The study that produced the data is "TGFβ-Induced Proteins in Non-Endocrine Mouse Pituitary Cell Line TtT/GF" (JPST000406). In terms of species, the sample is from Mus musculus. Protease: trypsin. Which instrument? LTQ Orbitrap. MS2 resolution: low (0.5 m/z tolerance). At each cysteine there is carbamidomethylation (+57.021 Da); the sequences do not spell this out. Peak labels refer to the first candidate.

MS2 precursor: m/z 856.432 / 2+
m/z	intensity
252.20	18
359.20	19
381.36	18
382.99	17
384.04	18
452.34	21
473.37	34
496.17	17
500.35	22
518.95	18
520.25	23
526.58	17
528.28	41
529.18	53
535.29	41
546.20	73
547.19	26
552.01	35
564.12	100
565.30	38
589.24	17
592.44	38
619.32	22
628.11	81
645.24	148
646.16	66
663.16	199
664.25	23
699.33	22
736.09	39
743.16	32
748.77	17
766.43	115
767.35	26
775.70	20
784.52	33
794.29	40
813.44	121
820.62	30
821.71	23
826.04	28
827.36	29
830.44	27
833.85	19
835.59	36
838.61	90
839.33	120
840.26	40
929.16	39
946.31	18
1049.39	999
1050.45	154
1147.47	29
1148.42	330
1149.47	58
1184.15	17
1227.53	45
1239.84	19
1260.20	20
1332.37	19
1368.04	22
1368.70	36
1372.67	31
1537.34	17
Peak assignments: y9 at 1049.39, y10 +V at 1148.42, y12 +GY at 1368.70, y14 2+ +QA at 784.52, b6 at 564.12, b7 +V at 663.16, b11 at 1147.47, b5-NH3 at 384.04, b6-H2O at 546.20, b7-H2O at 645.24, b8-NH3 at 743.16, b7 M+1 at 664.25, y9 M+1 at 1050.45, y10 M+1 at 1149.47
Top candidate: SGQAGYVPCNILAEAR[+6.0201]
Estimated probability: 99%
Mods: a heavy SILAC label on R16; Molecular formula: C66[13C]6H116N22O24S; Theoretical neutral mass: 1710.8455 Da; Cleavages seen: 5 of 15; Protein's organism: Mus musculus; Observed mass: 1710.849 Da